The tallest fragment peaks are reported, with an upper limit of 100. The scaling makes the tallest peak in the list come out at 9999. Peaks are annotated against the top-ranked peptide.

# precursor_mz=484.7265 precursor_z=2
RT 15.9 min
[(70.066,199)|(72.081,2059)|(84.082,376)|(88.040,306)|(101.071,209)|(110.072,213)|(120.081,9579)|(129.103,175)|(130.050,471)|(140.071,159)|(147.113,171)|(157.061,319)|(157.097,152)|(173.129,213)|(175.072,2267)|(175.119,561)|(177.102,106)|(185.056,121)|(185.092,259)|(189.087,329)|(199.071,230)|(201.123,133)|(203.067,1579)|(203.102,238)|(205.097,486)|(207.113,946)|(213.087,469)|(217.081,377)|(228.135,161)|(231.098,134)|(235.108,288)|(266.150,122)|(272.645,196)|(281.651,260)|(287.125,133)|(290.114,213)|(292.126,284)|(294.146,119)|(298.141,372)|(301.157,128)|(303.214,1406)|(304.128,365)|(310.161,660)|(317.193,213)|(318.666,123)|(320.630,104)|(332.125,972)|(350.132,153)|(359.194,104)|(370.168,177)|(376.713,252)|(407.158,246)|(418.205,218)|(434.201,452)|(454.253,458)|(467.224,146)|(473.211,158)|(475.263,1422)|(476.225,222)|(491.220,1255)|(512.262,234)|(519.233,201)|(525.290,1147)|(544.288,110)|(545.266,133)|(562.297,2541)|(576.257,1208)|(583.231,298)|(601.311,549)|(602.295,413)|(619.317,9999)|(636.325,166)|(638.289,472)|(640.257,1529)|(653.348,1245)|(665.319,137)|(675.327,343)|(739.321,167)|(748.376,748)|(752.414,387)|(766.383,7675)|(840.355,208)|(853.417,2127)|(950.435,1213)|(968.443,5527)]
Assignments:
y_1+	147.113
y_2+	303.214
y_4+	475.263
y_5+	562.297
y_5++	281.651
y_6+	619.317
y_6++	310.161
y_7+	766.383
y_8+	853.417
b_2+	203.067
b_3+	350.132
b_4+	407.158
y_1-H2O+	129.103
y_5-H2O+	544.288
y_5-NH3+	545.266
y_5-H2O++	272.645
y_6-H2O+	601.311
y_6-NH3+	602.295
y_6-H2O++	301.157
y_7-H2O+	748.376
y_8-H2O++	418.205
b_2-H2O+	185.056
b_3-H2O+	332.125
a_1+	88.040
a_2+	175.072
parent+	968.443
int. FG-CO	177.102
int. FG	205.097
int. SF-CO	207.113
int. SF	235.108
Imm-K-NH3	84.082
Imm-F	120.081
Matches:
1. DSFGSGDRK: 0.99
Modifications: none
Explained intensity: 71%
Bond coverage: 7 of 8
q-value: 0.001
Protein: Phospholipid phosphatase-related protein type 4 (PLPPR4, Q7Z2D5)
Protein positions: 678-686
Taxon: Homo sapiens
Measured neutral mass: 967.438 Da

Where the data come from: The sample was obtained from Homo sapiens. Sample details: extract: MHC class I immunoprecipitated peptides. No protease was used to prepare these peptides. These spectra were measured on orbitrap.